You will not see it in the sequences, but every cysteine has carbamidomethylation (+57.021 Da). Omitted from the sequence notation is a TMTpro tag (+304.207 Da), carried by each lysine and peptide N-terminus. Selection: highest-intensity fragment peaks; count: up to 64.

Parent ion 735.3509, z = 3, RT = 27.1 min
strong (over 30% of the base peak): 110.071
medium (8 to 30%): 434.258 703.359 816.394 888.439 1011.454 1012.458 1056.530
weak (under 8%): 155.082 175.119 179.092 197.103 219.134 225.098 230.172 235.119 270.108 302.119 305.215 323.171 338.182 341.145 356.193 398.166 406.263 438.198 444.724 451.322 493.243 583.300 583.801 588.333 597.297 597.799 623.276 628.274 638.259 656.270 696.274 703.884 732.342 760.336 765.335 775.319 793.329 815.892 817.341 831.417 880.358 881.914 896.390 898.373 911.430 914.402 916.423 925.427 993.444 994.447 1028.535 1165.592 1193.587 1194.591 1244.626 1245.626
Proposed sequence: EPGDQGPAHPPGADMSHSL (confidence 0.99)
Mods: only the fixed ones | Elemental formula: C87[13C]7H143N25[15N]2O32S | Calculated monoisotopic mass: 2203.0289 Da | Mass error: +0.9 ppm | Explained intensity: 77% | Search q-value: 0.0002 | Protein match: Small ribosomal subunit protein uS2m (MRPS2, Q9Y399) | Location: 278-296 | Residues whose order the peaks leave open: P2-G3, P7-A8, P11-G12, A13-D14, M15-S16, S18-L19
Peak identities:
219.13 y2
356.19 y3
760.34 y7
914.40 y9
1011.45 y10
434.26 b1
588.33 b3
703.36 b4
831.42 b5
888.44 b6
1056.53 b8
1193.59 b9
597.30 b9^2
815.89 b14^2
338.18 y3-H2O
896.39 y9-H2O
916.42 b16-NH3^2
406.26 a1
1028.54 a8
1165.59 a9
155.08 int PG
197.10 int SH-CO
225.10 int SH
235.12 int HP
270.11 int PGD
323.17 int PPGA
341.15 int PGAD
398.17 int PGDQ
438.20 int PPGAD
110.07 imm(H)
305.22 intact tag
597.80 b9^2 iso1
816.39 b14^2 iso1
1012.46 y10 iso1
1194.59 b9 iso1

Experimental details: Taxon: Homo sapiens. Digest: trypsin. MS/MS fragmentation: HCD.